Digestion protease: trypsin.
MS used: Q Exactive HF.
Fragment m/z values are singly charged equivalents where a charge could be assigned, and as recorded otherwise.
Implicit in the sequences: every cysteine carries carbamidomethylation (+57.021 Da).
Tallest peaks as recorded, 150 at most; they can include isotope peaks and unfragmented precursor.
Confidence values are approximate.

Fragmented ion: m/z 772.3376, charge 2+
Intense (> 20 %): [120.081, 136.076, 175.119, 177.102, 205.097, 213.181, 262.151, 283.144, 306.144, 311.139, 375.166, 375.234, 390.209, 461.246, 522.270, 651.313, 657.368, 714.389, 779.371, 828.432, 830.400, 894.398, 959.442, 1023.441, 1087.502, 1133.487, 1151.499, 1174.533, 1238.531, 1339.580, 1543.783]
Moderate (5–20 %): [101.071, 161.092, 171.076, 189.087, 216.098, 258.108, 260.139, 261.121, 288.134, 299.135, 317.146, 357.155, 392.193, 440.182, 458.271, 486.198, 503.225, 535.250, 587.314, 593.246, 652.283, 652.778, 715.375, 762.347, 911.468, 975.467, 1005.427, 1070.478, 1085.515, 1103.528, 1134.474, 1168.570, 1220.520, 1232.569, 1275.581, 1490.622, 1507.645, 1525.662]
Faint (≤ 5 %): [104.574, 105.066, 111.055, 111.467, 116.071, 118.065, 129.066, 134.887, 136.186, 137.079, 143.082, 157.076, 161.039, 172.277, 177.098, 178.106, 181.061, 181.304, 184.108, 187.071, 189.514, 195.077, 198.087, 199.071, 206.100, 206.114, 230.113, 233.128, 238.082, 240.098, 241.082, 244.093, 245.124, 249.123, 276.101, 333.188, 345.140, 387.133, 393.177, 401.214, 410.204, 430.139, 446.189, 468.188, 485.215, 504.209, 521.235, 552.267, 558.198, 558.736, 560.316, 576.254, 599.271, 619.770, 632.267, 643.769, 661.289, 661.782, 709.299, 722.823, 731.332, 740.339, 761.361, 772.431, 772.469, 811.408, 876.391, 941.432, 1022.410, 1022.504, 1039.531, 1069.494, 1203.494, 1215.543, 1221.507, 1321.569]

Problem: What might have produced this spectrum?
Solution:
#1 GFTSQEDQEM(ox)LSR, 0.99

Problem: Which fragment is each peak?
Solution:
- y1, 175.119
- y2, 262.151
- y3, 375.234
- y4, 522.270
- y5, 651.313
- y6, 779.371
- y7, 894.398
- y8, 1023.441
- y9, 1151.499
- y9++, 576.254
- y10, 1238.531
- y10++, 619.770
- y11, 1339.580
- b2, 205.097
- b3, 306.144
- b4, 393.177
- b5, 521.235
- b9, 1022.410
- y2-NH3, 245.124
- y4-CH4SO, 458.271
- y5-CH4SO, 587.314
- y6-CH4SO, 715.375
- y6-H2O, 761.361
- y6-NH3, 762.347
- y7-CH4SO, 830.400
- y7-H2O, 876.391
- y8-CH4SO, 959.442
- y8-H2O, 1005.427
- y9-CH4SO, 1087.502
- y9-H2O, 1133.487
- y9-NH3, 1134.474
- y10-CH4SO, 1174.533
- y10-H2O, 1220.520
- y10-NH3, 1221.507
- y11-CH4SO, 1275.581
- y11-H2O, 1321.569
- y11-H2O++, 661.289
- y11-NH3++, 661.782
- b3-H2O, 288.134
- b4-H2O, 375.166
- b5-H2O, 503.225
- b5-NH3, 504.209
- b6-H2O, 632.267
- a2, 177.102
- precursor-CH4SO++, 740.339
- int. TS-CO, 161.092
- int. TS-H2O, 171.076
- int. TS, 189.087
- int. SQ-H2O, 198.087
- int. SQ, 216.098
- int. QE-CO, 230.113
- int. QE-H2O, 240.098
- int. DQ, 244.093
- int. FT, 249.123
- int. QE, 258.108
- int. TSQ-H2O, 299.135
- int. TSQ, 317.146
- int. SQE, 345.140
- int. TSQE, 446.189
- imm(Q), 101.071
- imm(F), 120.081
- a2 M+1, 178.106
- b2 M+1, 206.100

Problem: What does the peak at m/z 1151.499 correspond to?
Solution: m/z 1151.499 is labelled y9, which refers to the last 9 residues (QEDQEMLSR), charge 1+.

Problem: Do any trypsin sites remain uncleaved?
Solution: It has none.